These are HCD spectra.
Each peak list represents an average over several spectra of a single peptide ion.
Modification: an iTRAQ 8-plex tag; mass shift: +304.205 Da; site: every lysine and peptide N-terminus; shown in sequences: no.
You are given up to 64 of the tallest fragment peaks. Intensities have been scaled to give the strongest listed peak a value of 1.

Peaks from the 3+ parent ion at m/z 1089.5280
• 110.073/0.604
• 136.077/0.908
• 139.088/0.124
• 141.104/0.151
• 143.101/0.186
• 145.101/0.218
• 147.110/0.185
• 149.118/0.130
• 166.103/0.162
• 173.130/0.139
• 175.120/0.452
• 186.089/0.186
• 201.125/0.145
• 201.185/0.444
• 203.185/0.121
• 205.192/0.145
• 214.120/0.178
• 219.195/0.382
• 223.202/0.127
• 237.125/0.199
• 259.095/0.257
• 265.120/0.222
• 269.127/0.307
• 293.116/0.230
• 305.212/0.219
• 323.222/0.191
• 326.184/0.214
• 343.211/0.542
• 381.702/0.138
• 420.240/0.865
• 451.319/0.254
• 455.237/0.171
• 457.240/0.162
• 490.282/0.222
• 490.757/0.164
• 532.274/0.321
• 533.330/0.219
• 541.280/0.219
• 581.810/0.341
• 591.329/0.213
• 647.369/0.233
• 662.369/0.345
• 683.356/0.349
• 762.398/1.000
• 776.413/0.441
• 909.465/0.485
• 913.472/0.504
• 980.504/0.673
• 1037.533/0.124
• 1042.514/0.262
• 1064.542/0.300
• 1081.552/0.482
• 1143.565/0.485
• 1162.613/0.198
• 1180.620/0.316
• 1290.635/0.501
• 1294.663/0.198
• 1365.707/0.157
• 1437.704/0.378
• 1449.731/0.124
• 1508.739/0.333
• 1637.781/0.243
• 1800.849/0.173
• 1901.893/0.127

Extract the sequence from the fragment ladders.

Precursor record: m/z 1089.5280 | charge 3+ | neutral mass 3265.562 Da.

y series, C-terminal residue first, counted from water plus a proton (19.018):
y1 175.120: +156.102 = R
y3 343.211: +168.091 = tentatively A + P, order unknown
y4 490.282: +147.071 = F
y5 591.329: +101.047 = T
y6 662.369: +71.040 = A
y7 776.413: +114.044 = N
y8 913.472: +137.059 = H
y9 1042.514: +129.042 = E
y10 1143.565: +101.051 = T
y11 1290.635: +147.070 = F
y12 1437.704: +147.069 = F
y13 1508.739: +71.035 = A
y14 1637.781: +129.042 = E
y15 1800.849: +163.068 = Y
y16 1901.893: +101.044 = T
Whole peptide (MH+) minus the last y ion: 1364.68 = a stretch of undetermined residues

The b series goes from the N-terminus, and its starting value is a proton (1.007):
b1 420.240: +419.233 = D with the terminal +304.21
b2 533.330: +113.090 = L/I
b3 647.369: +114.039 = N
b4 762.398: +115.029 = D
b5 909.465: +147.067 = F
b6 980.504: +71.039 = A
b7 1081.552: +101.048 = T
b8 1180.620: +99.068 = V
b9 1294.663: +114.043 = N
b10 1365.707: +71.044 = A

Sequence with mass gaps: DLNDFATVNATYEAFFTEHNATF[168.091 Da]R. Leu and Ile weigh the same, so both are written L.

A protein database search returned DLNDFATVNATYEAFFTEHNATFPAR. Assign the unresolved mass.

168.091 Da is PA, whose residues add up to 168.090.
Total: 3265.562 Da calculated, 3265.562 Da from the precursor.

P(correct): 99%
Identified fragments: b4 762.40, imm. Y 136.08, b1 420.24, b6 980.50, imm. H 110.07, y3 343.21, y8 913.47, y11 1290.64, y10 1143.57, b5 909.47, b7 1081.55, y1 175.12, y7 776.41, y12 1437.70, y6 662.37, y13 1508.74, b8 1180.62, y9 1042.51, y14 1637.78, b3 647.37, int YE 293.12, int TY 265.12, y4 490.28, intact tag 305.21, b2 533.33, y3-NH3 326.18, y5 591.33, int TY-CO 237.13, b8-H2O 1162.61, b9 1294.66, int NA 186.09, int VN 214.12, y15 1800.85, y8 2+ 457.24, b10 1365.71, int TV 201.13, int TV-CO 173.13, y16 1901.89, b11-NH3 1449.73